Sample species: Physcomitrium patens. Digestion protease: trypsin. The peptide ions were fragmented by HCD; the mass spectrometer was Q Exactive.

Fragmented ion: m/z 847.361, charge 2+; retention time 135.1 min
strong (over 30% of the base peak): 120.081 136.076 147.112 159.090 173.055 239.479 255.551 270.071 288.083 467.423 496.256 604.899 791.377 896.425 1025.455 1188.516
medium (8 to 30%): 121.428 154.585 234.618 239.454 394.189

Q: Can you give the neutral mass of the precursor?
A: Mass (neutral) 1692.707 Da, computed as (m/z − 1.00728) × 2.

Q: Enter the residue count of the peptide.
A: The peptide is 14 residues long.

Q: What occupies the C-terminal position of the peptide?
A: K, that is, lysine.

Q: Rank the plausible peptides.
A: GDDFAYENANTWYK (confident)

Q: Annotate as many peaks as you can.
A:
imm. F: 120.08
imm. Y: 136.08
y1: 147.11
imm. W: 159.09
b2: 173.06
b3-H2O: 270.07
b3: 288.08
y3: 496.26
y7: 896.43
y8: 1025.46
y9: 1188.52

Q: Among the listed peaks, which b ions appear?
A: b2 and b3.